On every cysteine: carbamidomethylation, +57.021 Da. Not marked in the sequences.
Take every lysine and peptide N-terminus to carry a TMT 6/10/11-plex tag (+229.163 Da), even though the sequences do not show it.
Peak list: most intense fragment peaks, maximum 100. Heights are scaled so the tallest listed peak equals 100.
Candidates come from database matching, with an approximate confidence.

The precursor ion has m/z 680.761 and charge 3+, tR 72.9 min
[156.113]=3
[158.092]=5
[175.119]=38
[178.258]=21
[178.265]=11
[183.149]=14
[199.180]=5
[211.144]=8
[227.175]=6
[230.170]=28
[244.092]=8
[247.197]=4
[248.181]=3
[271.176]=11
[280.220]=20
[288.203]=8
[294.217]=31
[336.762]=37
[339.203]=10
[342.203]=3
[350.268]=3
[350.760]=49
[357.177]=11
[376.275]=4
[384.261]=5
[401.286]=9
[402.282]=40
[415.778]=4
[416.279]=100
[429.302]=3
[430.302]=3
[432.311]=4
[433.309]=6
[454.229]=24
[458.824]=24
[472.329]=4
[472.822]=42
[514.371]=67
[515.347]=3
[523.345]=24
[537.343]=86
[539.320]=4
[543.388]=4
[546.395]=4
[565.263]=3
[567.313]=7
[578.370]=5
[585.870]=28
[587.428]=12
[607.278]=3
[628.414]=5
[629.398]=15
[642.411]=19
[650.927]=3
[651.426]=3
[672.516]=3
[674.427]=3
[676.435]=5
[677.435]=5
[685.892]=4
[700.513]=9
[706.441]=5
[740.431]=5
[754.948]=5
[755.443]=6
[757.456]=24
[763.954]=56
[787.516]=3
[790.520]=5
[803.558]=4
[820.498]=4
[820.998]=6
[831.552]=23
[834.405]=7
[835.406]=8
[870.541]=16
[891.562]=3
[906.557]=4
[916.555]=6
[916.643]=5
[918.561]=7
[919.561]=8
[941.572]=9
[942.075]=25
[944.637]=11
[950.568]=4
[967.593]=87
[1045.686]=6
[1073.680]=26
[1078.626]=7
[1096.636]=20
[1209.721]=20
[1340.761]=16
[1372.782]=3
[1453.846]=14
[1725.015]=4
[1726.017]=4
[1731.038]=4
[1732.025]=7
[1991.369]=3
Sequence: KLMIEPLQDILIR
Estimated confidence: near certain, 99%
Competing matches: n/a
Mods: only the fixed ones; Molecular formula: C88[13C]8H168N20[15N]2O23S; Bond coverage: 12 of 12; Protein: Cullin-2 (Cul2, G3HT32); Position in protein: 149-161; Measured neutral mass: 2039.261 Da
Peak assignments: 175.12 (y1), 288.20 (y2), 401.29 (y3), 514.37 (y4), 629.40 (y5), 757.46 (y6), 870.54 (y7), 967.59 (y8), 1096.64 (y9), 1209.72 (y10), 1340.76 (y11), 1453.85 (y12), 587.43 (b1), 294.22 (b1^2+), 700.51 (b2), 350.76 (b2^2+), 831.55 (b3), 416.28 (b3^2+), 944.64 (b4), 472.82 (b4^2+), 1073.68 (b5), 537.34 (b5^2+), 585.87 (b6^2+), 642.41 (b7^2+), 706.44 (b8^2+), 763.95 (b9^2+), 820.50 (b10^2+), 158.09 (y1-NH3), 271.18 (y2-NH3), 384.26 (y3-NH3), 740.43 (y6-NH3), 950.57 (y8-NH3), 1078.63 (y9-H2O), 754.95 (b9-H2O^2+), 755.44 (b9-NH3^2+), 672.52 (a2), 803.56 (a3), 916.64 (a4), 1045.69 (a5), 183.15 (internal PL-CO), 199.18 (internal IL-CO), 211.14 (internal PL), 227.18 (internal IL), 244.09 (internal QD), 339.20 (internal PLQ), 342.20 (internal DIL), 357.18 (internal LQD), 454.23 (internal PLQD), 567.31 (internal PLQDI), 230.17 (intact tag), 821.00 (b10^2+ 13C)

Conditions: Organism of origin: Cricetulus griseus. Sample details: tmt channels: CHO-K1-IgG cells, CHL-YN-IgG cells, lung tissue (triplicates); fraction: 23. Digestion protease: trypsin. Measured on Orbitrap Fusion Lumos (HCD).